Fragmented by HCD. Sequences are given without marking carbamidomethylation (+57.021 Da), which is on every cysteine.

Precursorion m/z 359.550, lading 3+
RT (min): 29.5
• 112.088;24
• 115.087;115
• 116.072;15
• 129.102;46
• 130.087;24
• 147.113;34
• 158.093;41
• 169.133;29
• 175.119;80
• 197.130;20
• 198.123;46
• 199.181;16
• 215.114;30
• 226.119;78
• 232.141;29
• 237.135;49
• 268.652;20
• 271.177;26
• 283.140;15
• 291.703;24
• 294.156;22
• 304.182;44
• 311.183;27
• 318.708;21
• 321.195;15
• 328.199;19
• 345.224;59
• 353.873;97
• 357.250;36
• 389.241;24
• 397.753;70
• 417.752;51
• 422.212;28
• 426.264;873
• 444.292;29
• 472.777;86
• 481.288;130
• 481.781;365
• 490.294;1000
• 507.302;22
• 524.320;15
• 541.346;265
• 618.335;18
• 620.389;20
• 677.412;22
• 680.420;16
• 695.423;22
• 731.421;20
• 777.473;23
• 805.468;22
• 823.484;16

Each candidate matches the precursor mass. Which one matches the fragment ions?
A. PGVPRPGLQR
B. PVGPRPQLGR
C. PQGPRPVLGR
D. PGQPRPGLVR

Choice C (PQGPRPVLGR). Match counts for b and y ions: 4 for A, 7 for B, 12 for C and 8 for D.

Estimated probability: 0.99
Assignments:
112.088,imm R-NH3
158.093,y1-NH3
169.133,int(PV-CO)
175.119,y1
197.130,int(PV)
198.123,a2
215.114,y2-NH3
226.119,b2
232.141,y2
268.652,b5++
271.177,y5++
283.140,b3
311.183,int(GPR)
328.199,y3-NH3
345.224,y3
353.873,prec-NH3+++
389.241,y7-NH3++
397.753,y7++
417.752,y8-NH3++
426.264,y8++
444.292,y4
481.781,y9-NH3++
490.294,y9++
524.320,y5-NH3
541.346,y5
620.389,int(PRPVLG)
680.420,y6-NH3
777.473,y7-NH3